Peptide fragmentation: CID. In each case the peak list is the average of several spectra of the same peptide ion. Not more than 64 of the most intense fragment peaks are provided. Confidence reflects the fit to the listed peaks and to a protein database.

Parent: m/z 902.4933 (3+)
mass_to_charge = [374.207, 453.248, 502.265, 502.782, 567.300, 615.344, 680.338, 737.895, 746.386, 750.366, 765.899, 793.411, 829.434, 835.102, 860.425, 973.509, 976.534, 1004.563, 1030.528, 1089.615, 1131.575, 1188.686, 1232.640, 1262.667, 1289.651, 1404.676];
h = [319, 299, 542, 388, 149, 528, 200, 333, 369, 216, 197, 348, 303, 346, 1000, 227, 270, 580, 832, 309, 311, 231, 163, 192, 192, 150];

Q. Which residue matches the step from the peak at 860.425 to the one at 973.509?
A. Taking the difference yields 113.084, in agreement with leucine or isoleucine (L/I), residue mass 113.084.

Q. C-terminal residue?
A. Arginine, i.e. R.

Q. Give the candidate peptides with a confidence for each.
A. ALPGAPNEILLVLDGTTGLNMLQQAR [confident, 99%]

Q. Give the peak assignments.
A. {"y_3": 374.21, "y_4": 502.27, "internal PNEIL": 567.30, "y_5": 615.34, "y_6": 746.39, "b_8": 750.37, "y_7": 860.43, "y_8": 973.51, "b_10": 976.53, "y_9": 1030.53, "b_11": 1089.62, "y_10": 1131.58, "b_12": 1188.69, "y_11": 1232.64, "y_12": 1289.65, "y_13": 1404.68}

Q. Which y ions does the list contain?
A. y3, y4, y5, y6, y7, y8, y9, y10, y11, y12 and y13.

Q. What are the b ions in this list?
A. b8, b10, b11 and b12.